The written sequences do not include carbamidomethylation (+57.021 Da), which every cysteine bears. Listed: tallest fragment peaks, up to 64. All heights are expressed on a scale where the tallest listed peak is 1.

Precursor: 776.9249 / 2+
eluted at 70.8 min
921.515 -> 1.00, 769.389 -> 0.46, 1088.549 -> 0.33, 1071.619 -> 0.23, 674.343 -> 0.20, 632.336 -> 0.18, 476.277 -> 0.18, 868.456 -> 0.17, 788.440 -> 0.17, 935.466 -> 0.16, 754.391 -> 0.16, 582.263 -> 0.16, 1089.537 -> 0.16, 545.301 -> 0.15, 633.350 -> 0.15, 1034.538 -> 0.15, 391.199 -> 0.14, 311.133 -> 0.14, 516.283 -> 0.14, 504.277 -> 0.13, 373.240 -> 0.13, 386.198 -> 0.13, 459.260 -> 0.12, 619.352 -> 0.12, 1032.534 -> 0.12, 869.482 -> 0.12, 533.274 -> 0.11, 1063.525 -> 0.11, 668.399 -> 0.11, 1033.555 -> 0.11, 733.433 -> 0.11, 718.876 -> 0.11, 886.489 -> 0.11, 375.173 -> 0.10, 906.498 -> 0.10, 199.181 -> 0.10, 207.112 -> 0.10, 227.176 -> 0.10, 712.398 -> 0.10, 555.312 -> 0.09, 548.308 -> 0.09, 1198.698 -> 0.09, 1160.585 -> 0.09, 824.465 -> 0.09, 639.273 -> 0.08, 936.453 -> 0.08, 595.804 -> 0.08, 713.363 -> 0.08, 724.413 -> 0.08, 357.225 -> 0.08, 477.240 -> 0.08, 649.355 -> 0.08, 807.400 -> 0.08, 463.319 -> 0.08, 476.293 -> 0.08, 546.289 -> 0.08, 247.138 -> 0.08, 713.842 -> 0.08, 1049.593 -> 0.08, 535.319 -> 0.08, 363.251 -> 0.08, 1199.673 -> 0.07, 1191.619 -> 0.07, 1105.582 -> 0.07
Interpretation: VFSGIQPTGILHLGN
How sure: medium, 65%
Observed mass: 1551.835 Da
Fragment ions: 824.465 -> y8, 921.515 -> y9, 1049.593 -> y10, 391.199 -> b4, 504.277 -> b5, 632.336 -> b6, 649.355 -> y6-NH3, 1032.534 -> y10-NH3, 516.283 -> y10-H2O++, 718.876 -> y14-NH3++, 619.352 -> int(PTGILH)

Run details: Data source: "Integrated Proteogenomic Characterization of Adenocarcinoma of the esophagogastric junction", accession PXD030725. Species sampled: Homo sapiens. The sample: material: esophagogastric junction tissue. The digesting enzyme was trypsin. Which instrument? autoflex.